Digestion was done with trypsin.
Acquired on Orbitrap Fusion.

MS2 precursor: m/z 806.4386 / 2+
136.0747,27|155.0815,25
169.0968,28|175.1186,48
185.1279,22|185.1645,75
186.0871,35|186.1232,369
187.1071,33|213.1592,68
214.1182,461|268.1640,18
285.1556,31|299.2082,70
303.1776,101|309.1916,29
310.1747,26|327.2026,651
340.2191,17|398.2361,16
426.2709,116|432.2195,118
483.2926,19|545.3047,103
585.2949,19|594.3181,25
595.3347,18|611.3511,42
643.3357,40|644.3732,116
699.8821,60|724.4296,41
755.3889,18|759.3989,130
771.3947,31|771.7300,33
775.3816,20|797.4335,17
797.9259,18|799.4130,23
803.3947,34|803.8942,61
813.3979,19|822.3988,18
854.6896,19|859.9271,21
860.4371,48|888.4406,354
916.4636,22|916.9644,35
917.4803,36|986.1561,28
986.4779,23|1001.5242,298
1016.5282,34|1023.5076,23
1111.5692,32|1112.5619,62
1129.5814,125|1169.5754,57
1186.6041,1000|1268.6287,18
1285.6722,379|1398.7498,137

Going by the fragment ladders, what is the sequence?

Precursor: m/z 806.4386; charge: 2+; neutral mass: 1610.863 Da.

y series from the C-terminal end, starting value H2O + H+ (19.018):
y1 175.1186: +156.1008 = R
y2 303.1776: +128.0590 = Q
y3 432.2195: +129.0419 = E
y4 545.3047: +113.0852 = L/I
y5 644.3732: +99.0685 = V
y6 759.3989: +115.0257 = D
y7 888.4406: +129.0417 = E
y8 1001.5242: +113.0836 = L/I
y9 1129.5814: +128.0572 = Q
y10 1186.6041: +57.0227 = G
y11 1285.6722: +99.0681 = V
y12 1398.7498: +113.0776 = L/I
Going from the last y ion to the whole peptide (MH+): 213.12 = a gap, perhaps G + R, or N + V

The b-ion series, read from the N-terminus, with a start of 1.007 (one proton):
b2 214.1182: +213.1109 = a gap, perhaps G + R, or N + V
b3 327.2026: +113.0844 = L/I
b4 426.2709: +99.0683 = V
b5 483.2926: +57.0217 = G
b6 611.3511: +128.0585 = Q
b7 724.4296: +113.0785 = L/I

Partial sequence: [213.1109 Da]LVGQLEDVLEQR. Each L may be isoleucine.

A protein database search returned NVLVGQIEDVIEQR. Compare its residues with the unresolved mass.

NV weighs 213.111, for the gap of 213.1109.
The whole peptide comes to 1610.863 Da, against 1610.863 measured.

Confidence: 0.99
Identified fragments: 175.1186 is y1+, 185.1645 is internal VL-CO, 186.0871 is internal GQ, 186.1232 is a2+, 213.1592 is internal VL, 214.1182 is b2+, 285.1556 is internal VGQ, 299.2082 is a3+, 303.1776 is y2+, 309.1916 is b3-H2O+, 310.1747 is b3-NH3+, 327.2026 is b3+, 398.2361 is internal LVGQ, 426.2709 is b4+, 432.2195 is y3+, 483.2926 is b5+, 545.3047 is y4+, 585.2949 is y10-NH3++, 594.3181 is b6-NH3+, 611.3511 is b6+, 643.3357 is y11++, 644.3732 is y5+, 699.8821 is y12++, 724.4296 is b7+, 759.3989 is y6+, 797.4335 is parent-H2O++, 797.9259 is parent-NH3++, 888.4406 is y7+, 1001.5242 is y8+, 1111.5692 is y9-H2O+, 1112.5619 is y9-NH3+, 1129.5814 is y9+, 1169.5754 is y10-NH3+, 1186.6041 is y10+, 1285.6722 is y11+, 1398.7498 is y12+